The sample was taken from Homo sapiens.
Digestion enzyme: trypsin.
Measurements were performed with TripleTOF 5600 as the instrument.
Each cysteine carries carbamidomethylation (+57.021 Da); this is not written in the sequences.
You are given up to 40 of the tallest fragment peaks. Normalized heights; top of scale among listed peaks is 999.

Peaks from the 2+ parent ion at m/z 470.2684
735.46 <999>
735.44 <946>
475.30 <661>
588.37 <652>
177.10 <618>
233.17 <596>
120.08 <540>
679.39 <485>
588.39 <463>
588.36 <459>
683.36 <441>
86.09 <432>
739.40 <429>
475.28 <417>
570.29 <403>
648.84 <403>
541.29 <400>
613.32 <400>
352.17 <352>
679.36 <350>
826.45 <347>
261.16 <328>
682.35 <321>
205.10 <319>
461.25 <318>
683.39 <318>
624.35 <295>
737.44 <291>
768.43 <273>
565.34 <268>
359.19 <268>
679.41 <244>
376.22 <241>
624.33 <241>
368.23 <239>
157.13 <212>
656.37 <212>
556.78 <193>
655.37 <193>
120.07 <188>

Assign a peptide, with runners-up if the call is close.
* GFFLVQTK [strong]

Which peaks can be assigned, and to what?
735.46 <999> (unassigned)
735.44 <946> (y6)
475.30 <661> (unassigned)
588.37 <652> (y5)
177.10 <618> (unassigned)
233.17 <596> (unassigned)
120.08 <540> (F immonium)
679.39 <485> (unassigned)
588.39 <463> (unassigned)
588.36 <459> (unassigned)
683.36 <441> (unassigned)
86.09 <432> (unassigned)
739.40 <429> (unassigned)
475.28 <417> (y4)
570.29 <403> (unassigned)
648.84 <403> (unassigned)
541.29 <400> (unassigned)
613.32 <400> (unassigned)
352.17 <352> (b3)
679.36 <350> (unassigned)
826.45 <347> (unassigned)
261.16 <328> (unassigned)
682.35 <321> (unassigned)
205.10 <319> (b2)
461.25 <318> (unassigned)
683.39 <318> (unassigned)
624.35 <295> (unassigned)
737.44 <291> (unassigned)
768.43 <273> (unassigned)
565.34 <268> (unassigned)
359.19 <268> (y3-NH3)
679.41 <244> (unassigned)
376.22 <241> (y3)
624.33 <241> (unassigned)
368.23 <239> (unassigned)
157.13 <212> (unassigned)
656.37 <212> (unassigned)
556.78 <193> (unassigned)
655.37 <193> (unassigned)
120.07 <188> (unassigned)

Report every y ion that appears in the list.
y3, y4, y5 and y6.

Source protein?
Protein XRP2 (RP2, O75695), residues 261 to 268.

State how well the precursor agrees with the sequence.
theoretical_mz=470.2686; error=-0.3 ppm.